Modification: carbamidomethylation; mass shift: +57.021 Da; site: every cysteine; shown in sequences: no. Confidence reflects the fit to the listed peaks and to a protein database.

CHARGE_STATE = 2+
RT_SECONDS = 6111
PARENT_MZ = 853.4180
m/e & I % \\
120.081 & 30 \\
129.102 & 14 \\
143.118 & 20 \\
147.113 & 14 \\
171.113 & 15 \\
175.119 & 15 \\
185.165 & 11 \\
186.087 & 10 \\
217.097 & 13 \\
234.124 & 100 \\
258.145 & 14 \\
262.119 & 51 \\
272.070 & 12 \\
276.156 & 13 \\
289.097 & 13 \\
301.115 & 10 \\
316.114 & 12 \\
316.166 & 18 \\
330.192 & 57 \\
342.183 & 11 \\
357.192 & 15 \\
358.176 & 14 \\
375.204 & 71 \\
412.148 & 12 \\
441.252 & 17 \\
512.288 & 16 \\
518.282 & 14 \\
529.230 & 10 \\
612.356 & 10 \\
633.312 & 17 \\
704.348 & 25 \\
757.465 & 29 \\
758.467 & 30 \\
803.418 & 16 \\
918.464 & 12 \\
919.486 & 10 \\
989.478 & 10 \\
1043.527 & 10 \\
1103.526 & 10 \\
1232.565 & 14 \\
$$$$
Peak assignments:
- Imm-F, 120.081
- y1-H2O, 129.102
- VA-CO internal, 143.118
- y1, 147.113
- VA internal, 171.113
- NA internal, 186.087
- a2, 234.124
- y2-H2O, 258.145
- b2, 262.119
- y2, 276.156
- NAD internal, 301.115
- ADE internal, 316.114
- b3-H2O, 357.192
- b3-NH3, 358.176
- b3, 375.204
- y4, 518.282
- y5, 633.312
- y6, 704.348
- y7, 803.418
- y9, 989.478
- y10, 1103.526
- y11, 1232.565
Peptide: NFLVENADVADEIEK (99%)
Modified residues: none
Calculated monoisotopic mass: 1704.8206 Da
Precursor mass error: +0.5 ppm
Share of listed intensity explained: 62%
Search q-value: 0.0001
Source protein: Protein RecA (recA, P9WHJ3)
Position in protein: 748-762
Neutral mass: 1704.821 Da

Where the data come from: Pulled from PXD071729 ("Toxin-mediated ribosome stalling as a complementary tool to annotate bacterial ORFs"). The biological source of the sample is Mycobacterium tuberculosis H37Rv. The proteins underwent trypsin digestion. For these measurements the instrument was Orbitrap Eclipse.